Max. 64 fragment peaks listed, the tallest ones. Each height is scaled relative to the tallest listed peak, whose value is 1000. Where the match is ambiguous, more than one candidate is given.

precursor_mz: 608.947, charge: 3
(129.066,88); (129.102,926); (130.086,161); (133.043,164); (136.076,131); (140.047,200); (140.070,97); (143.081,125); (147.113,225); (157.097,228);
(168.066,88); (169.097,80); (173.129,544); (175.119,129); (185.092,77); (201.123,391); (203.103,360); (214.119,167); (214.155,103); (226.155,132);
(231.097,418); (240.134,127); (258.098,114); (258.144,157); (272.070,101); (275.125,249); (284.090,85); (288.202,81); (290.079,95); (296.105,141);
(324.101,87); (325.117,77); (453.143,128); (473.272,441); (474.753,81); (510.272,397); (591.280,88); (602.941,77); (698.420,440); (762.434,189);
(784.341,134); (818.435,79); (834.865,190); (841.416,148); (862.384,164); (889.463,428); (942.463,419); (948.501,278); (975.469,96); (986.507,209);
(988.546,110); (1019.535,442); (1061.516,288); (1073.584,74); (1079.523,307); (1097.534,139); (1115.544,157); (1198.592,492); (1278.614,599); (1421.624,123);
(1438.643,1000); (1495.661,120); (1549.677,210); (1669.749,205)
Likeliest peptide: GVTEC[+57.0215]YEC[+57.0215]QPKPTQK
How sure: 99%
PTMs: carbamidomethylation on C5 and carbamidomethylation on C8
Matched intensity: 41%
Cleavages seen: 9 of 14
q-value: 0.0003
Protein: SUMO-activating enzyme subunit (NEMVEDRAFT_v1g161397, A7RPW5)
Interpreted peaks:
- 147.113: y1
- 473.272: y4
- 698.420: y6
- 986.507: y8
- 1115.544: y9
- 1278.614: y10
- 1438.643: y11
- 784.341: y12(2+)
- 834.865: y13(2+)
- 157.097: b2
- 258.144: b3
- 130.086: y1-NH3
- 1097.534: y9-H2O
- 1421.624: y11-NH3
- 1549.677: y12-H2O
- 240.134: b3-H2O
- 129.102: a2
- 602.941: precursor-H2O(3+)
- 453.143: internal-EC[+57.0215]Y
- 133.043: Imm-C(cam)
- 136.076: Imm-Y

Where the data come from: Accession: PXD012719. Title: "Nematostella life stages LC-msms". The sample under study is from Nematostella vectensis. Cleaved with trypsin. Mass spectrometer: Q Exactive. Fragments with a clear isotope pattern were recalculated as singly charged ions.